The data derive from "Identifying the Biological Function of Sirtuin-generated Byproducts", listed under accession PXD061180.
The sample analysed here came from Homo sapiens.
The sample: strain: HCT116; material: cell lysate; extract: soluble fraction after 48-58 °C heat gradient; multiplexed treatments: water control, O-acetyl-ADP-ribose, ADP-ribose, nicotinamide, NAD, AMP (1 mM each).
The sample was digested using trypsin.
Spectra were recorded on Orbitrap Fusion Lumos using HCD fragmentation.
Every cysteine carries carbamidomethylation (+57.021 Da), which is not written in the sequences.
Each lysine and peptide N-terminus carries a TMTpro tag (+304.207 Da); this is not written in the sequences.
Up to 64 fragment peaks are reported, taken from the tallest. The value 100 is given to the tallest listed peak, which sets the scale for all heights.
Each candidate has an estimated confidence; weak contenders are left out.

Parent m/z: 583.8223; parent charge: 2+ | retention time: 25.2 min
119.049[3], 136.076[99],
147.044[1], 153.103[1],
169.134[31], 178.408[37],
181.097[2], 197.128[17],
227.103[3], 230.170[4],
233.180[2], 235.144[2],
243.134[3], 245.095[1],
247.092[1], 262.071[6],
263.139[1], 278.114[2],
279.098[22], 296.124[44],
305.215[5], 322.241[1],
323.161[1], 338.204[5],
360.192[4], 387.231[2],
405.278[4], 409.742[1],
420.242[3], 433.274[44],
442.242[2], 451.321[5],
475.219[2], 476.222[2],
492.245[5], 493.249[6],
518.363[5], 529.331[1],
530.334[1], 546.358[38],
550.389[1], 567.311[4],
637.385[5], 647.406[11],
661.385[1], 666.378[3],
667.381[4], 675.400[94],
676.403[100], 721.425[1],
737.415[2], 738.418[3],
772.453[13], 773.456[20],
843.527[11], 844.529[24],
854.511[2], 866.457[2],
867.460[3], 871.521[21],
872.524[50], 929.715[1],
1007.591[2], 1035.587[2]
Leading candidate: QLEPVYN (probable)
Modifications: only the fixed ones | Theoretical neutral mass: 1165.6304 Da | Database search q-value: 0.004 | Protein: Protein disulfide-isomerase A4 (PDIA4, P13667) | Peptide ends: one end was not made by the enzyme | Residues the ladder does not order: Y6-N7
Peak assignments:
119.049[3] <unknown>, 136.076[99] <imm. Y>,
147.044[1] <unknown>, 153.103[1] <unknown>,
169.134[31] <internal PV-CO>, 178.408[37] <unknown>,
181.097[2] <unknown>, 197.128[17] <internal PV>,
227.103[3] <internal EP>, 230.170[4] <unknown>,
233.180[2] <unknown>, 235.144[2] <internal VY-CO>,
243.134[3] <internal LE>, 245.095[1] <unknown>,
247.092[1] <unknown>, 262.071[6] <unknown>,
263.139[1] <internal VY>, 278.114[2] <y_2-H2O>,
279.098[22] <y_2-NH3>, 296.124[44] <y_2>,
305.215[5] <tag ion>, 322.241[1] <unknown>,
323.161[1] <unknown>, 338.204[5] <unknown>,
360.192[4] <internal PVY>, 387.231[2] <unknown>,
405.278[4] <a_1>, 409.742[1] <unknown>,
420.242[3] <unknown>, 433.274[44] <b_1>,
442.242[2] <unknown>, 451.321[5] <unknown>,
475.219[2] <y_4-NH3>, 476.222[2] <unknown>,
492.245[5] <y_4>, 493.249[6] <unknown>,
518.363[5] <a_2>, 529.331[1] <b_2-NH3>,
530.334[1] <unknown>, 546.358[38] <b_2>,
550.389[1] <unknown>, 567.311[4] <unknown>,
637.385[5] <unknown>, 647.406[11] <a_3>,
661.385[1] <unknown>, 666.378[3] <unknown>,
667.381[4] <unknown>, 675.400[94] <b_3>,
676.403[100] <unknown>, 721.425[1] <unknown>,
737.415[2] <unknown>, 738.418[3] <unknown>,
772.453[13] <b_4>, 773.456[20] <unknown>,
843.527[11] <a_5>, 844.529[24] <unknown>,
854.511[2] <unknown>, 866.457[2] <unknown>,
867.460[3] <unknown>, 871.521[21] <b_5>,
872.524[50] <unknown>, 929.715[1] <unknown>,
1007.591[2] <unknown>, 1035.587[2] <unknown>